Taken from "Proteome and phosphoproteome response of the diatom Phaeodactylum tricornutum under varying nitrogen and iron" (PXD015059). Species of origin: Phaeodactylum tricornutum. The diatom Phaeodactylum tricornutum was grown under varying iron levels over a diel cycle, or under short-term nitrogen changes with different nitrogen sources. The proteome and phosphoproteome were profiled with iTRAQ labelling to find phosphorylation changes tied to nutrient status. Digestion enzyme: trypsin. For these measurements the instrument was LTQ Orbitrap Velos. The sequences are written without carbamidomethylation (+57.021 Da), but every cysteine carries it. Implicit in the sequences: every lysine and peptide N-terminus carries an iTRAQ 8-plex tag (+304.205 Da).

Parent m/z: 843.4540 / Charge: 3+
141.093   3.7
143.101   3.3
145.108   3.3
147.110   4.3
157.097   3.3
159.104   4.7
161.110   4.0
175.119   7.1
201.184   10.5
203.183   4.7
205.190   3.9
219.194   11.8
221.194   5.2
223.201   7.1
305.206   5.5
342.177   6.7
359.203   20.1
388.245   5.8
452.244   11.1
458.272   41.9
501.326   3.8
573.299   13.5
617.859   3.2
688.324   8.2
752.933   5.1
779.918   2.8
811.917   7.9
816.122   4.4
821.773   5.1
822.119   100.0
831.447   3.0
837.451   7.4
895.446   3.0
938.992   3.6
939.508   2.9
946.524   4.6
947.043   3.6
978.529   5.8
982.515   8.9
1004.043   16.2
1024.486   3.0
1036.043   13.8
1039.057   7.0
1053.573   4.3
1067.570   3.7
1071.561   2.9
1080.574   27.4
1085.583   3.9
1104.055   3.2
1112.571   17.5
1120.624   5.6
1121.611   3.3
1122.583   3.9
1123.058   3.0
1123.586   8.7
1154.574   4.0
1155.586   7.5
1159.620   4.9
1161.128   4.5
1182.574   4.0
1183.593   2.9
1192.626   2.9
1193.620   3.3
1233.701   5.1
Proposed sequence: M[Oxidation]LSNEEGTIIKDDVPSR (confidence 99%)
PTMs: oxidation on M1
Chemical formula: C93[13C]14H182N28[15N]2O37S
Mass error: -0.5 ppm
Explained peaks: y1 (175.119), y3 (359.203), y4 (458.272), y5 (573.299), y6 (688.324), y7 (1120.624), y8 (1233.701), y11(2+) (752.933), y14(2+) (938.992), y15(2+) (982.515), y16(2+) (1039.057), b1 (452.244), b5 (895.446), b6 (1024.486), b12(2+) (978.529), b13(2+) (1036.043), b14(2+) (1085.583), y3-NH3 (342.177), b5-CH4SO (831.447), p-CH4SO(3+) (822.119), p-H2O(3+) (837.451)